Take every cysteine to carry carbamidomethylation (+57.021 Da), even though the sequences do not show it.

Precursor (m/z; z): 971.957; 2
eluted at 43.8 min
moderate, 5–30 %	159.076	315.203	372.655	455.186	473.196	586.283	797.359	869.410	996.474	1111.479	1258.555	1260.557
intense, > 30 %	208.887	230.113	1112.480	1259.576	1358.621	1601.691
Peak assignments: b2 159.08 | b3 230.11 | b7 586.28 | y7 797.36 | y9 996.47 | y10 1111.48 | y11 1258.56
Ranking:
1. TGAIDGAVFDQATAEDYAK - 90%
Modified residues: none | Chemical formula: C84H127N21O32 | Calculated mass: 1941.8956 Da | Cleavages seen: 7 of 18 | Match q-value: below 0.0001 | Source protein: ABC transporter substrate-binding protein (RAM_46490, A0A9R0P7F7) | Location: 173-191 | Residues whose order the peaks leave open: T1-G2, I4-A7, Q11-A12, T13-K19

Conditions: Sample from Amycolatopsis mediterranei S699. Proteins were proteolysed with trypsin. The spectra were recorded on Q Exactive.